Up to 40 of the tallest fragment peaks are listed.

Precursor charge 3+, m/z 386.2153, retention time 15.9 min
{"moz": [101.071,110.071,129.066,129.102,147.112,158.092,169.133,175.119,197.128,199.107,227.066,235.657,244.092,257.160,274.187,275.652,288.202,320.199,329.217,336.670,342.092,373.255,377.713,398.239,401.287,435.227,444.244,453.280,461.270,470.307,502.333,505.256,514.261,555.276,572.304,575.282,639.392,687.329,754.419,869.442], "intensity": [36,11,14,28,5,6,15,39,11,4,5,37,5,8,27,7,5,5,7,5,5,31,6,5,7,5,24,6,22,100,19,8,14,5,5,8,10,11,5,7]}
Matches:
1. KSLDQDPVVR | 0.99
Elemental formula: C49H85N15O17
Precursor mass error: -0.6 ppm
Bond coverage: 7 of 9
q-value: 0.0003
Order taken from the database: K1-L3
Fragment assignments:
101.07 immonium Q
158.09 y1-NH3
169.13 internal PV-CO
175.12 y1
197.13 internal PV
199.11 b2-NH3
235.66 y4²⁺
244.09 internal DQ
257.16 y2-NH3
274.19 y2
329.22 b3
373.26 y3
444.24 b4
453.28 y4-NH3
470.31 y4
555.28 b5-NH3
572.30 b5
687.33 b6
Probably co-isolated: GAGTDDHTLIR, charge 3, m/z 385.86; its peaks: b2 129.07, y2 288.20, y3 401.29, y4 502.33, y5 639.39, y6 754.42, y7 869.44

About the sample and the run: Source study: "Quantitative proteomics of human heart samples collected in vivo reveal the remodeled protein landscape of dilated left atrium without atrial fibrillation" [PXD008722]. organism=Homo sapiens. For digestion, trypsin was used. Fragment spectra were generated by HCD and measured on Q Exactive.